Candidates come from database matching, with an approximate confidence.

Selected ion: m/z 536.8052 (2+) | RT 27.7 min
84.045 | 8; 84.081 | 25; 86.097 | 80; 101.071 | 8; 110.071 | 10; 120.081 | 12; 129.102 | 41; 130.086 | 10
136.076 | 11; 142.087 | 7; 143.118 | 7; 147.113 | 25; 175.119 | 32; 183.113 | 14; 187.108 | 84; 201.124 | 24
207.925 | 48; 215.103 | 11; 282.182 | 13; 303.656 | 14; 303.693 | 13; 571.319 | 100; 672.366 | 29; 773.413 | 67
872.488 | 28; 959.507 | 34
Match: ISVTTPTPTR
Confidence in the match: 0.99
Matched intensity: 67%
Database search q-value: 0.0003
Residues the ladder does not order: P6-T9
Peak identities:
175.12 y1
571.32 y5
672.37 y6
773.41 y7
872.49 y8
959.51 y9
201.12 b2
183.11 b2-H2O
282.18 b3-H2O
187.11 int. SV
86.10 imm. L/I

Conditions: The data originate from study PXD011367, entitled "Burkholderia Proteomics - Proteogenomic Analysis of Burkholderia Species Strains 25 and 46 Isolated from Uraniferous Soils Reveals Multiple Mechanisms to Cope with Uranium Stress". The specimen is from Burkholderia sp. H5.7(2011). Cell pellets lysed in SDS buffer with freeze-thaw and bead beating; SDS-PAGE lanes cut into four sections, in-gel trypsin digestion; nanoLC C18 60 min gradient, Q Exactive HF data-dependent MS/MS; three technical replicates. Sample conditions: strain: SRS-46; genome: SAMN08567954; material: cells; treatment: untreated (no uranium); dose: 0 µM uranium; time: 1 day; medium: 4 M medium with 0.04% yeast extract. Proteins were subjected to digestion with trypsin.